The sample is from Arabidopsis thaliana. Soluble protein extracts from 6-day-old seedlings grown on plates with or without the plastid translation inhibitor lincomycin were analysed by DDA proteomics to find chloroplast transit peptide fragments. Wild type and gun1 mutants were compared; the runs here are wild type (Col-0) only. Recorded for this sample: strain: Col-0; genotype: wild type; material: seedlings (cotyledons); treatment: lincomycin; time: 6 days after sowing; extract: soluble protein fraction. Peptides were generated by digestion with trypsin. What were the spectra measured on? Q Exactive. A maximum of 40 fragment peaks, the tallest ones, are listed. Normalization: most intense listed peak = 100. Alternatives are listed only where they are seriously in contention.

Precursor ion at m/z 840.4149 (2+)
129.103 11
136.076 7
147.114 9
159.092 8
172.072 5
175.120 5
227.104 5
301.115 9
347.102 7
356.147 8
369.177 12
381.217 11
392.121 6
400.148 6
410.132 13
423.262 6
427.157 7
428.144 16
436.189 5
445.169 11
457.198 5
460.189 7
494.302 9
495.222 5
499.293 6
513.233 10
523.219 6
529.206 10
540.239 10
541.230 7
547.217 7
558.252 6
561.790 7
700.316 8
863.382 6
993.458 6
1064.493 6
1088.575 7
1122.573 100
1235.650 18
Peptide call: GSNGEIPEETTAAYLK
Conf.: 0.90
Mods: none | Formula: C72H114N18O28 | Calculated monoisotopic mass: 1678.8050 Da | Error: +6.1 ppm | Explained intensity: 62% | From protein: Glycerophosphodiester phosphodiesterase GDPD5 (GDPD5, Q9C907) | Protein positions: 51-66 | Organism: Arabidopsis thaliana | Measured neutral mass: 1678.815 Da | Order taken from the database: G1-E5, P7-A12, Y14-L15
Interpreted peaks:
mz,ion
129.103,y1-H2O
136.076,immonium Y
147.114,y1
172.072,int. NG
227.104,int. PE
301.115,int. NGE
356.147,int. PEE
423.262,y3
427.157,b5-H2O
428.144,b5-NH3
445.169,b5
457.198,int. PEET
494.302,y4
540.239,b6-H2O
541.230,b6-NH3
558.252,b6
561.790,y10²⁺
1122.573,y10
1235.650,y11